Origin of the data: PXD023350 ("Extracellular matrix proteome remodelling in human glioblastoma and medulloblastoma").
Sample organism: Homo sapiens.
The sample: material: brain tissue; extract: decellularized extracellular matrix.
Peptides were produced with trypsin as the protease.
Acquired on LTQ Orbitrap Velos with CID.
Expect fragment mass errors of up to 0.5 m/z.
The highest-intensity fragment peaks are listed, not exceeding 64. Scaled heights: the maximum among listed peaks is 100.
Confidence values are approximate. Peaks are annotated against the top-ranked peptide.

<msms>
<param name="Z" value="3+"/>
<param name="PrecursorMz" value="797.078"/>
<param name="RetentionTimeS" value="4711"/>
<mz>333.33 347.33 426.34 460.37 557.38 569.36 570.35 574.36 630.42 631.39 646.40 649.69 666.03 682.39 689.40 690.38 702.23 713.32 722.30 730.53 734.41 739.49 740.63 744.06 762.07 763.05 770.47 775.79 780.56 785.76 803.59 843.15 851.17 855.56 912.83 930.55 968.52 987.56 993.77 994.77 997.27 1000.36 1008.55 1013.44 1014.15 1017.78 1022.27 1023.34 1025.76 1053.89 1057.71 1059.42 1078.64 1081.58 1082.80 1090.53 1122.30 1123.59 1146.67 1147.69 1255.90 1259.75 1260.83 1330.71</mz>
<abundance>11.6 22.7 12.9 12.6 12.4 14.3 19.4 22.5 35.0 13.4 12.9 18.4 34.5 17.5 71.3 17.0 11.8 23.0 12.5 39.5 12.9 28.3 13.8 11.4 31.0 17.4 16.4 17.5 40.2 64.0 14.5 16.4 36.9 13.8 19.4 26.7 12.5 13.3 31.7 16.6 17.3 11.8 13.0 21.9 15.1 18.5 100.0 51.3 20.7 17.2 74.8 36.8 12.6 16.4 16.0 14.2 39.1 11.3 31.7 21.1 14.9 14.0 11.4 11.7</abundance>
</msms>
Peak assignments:
- y3 +AEK, 347.33
- y4 +I, 460.37
- y5 +N, 574.36
- y6 +D, 689.40
- y8 +QL, 930.55
- y9 +E, 1059.42
- y16++, 968.52
- y18++ +LL, 1081.58
- b5, 569.36
- b6 +L, 682.39
- b9 +D[Carbamidomethyl]YE, 1146.67
- b10 +L, 1259.75
- b10++, 630.42
- b11 +A, 1330.71
- b11++, 666.03
- b12++ +E, 730.53
- b14++ +QL, 851.17
- b17++ +DNI, 1022.27
- b18++ +A, 1057.71
- b19++ +E, 1122.30
- a4, 426.34
- y6 iso1, 690.38
- b9 iso1, 1147.69
- b10 iso1, 1260.83
ID: LNLLDLD[Carbamidomethyl]YELAEQLDNIAEK (low, 50%); LNLLDLDYE[Carbamidomethyl]LAEQLDNIAEK (very low, 10%); LNLLD[Carbamidomethyl]LDYELAEQLDNIAEK (very low, 10%)
Too few site-determining ions to place the modification firmly.
Precursor neutral mass: 2388.212 Da